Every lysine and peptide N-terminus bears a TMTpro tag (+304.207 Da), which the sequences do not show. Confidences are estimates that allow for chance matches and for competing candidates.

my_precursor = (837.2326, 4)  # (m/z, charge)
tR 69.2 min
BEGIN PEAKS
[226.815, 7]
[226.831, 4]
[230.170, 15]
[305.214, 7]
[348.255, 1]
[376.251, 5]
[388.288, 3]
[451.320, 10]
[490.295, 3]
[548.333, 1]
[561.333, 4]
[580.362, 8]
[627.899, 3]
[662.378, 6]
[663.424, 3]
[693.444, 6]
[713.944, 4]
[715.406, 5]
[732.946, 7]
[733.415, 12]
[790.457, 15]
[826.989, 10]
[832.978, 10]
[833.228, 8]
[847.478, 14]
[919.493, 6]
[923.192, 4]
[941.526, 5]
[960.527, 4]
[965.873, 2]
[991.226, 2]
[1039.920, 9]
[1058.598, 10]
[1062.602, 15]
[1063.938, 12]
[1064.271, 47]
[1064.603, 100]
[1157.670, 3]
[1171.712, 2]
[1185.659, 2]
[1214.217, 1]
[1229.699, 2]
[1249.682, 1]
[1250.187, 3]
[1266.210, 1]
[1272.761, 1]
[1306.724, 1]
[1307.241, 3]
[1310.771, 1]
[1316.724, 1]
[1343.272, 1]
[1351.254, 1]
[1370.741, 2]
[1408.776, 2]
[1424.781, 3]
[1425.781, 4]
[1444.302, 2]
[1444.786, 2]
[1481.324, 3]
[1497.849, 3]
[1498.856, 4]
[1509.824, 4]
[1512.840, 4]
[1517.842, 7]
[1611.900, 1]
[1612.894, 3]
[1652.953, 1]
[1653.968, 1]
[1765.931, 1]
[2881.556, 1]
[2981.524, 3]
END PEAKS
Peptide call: ANATAWLKDNPETAKEIEK (very high)
Chemical formula: C125[13C]28H249N29[15N]8O44
Calculated monoisotopic mass: 3344.9086 Da
Share of listed intensity explained: 35%
Backbone bonds with an ion: 16 of 18
Precursor neutral mass: 3344.901 Da
Stretches of unproven order: P11-E12, K15-E16
Assigned peaks: 305.214 (intact tag), 348.255 (a1), 376.251 (b1), 451.320 (y1), 490.295 (b2), 561.333 (b3), 580.362 (y2), 627.899 (y5 2+), 662.378 (b4), 663.424 (y6 2+), 693.444 (y3), 713.944 (y7 2+), 715.406 (b5-H2O), 732.946 (b8 2+), 733.415 (b5), 790.457 (b9 2+), 826.989 (y9 2+), 832.978 (precursor-NH3 4+), 833.228 (precursor-NH3 4+ isotope), 847.478 (b10 2+), 919.493 (b6), 941.526 (y11 2+), 960.527 (b12 2+), 965.873 (b18 3+), 1157.670 (y12 2+), 1214.217 (y13 2+)

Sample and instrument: The protein sample was treated with trypsin for digestion. MS used: Orbitrap Fusion Lumos.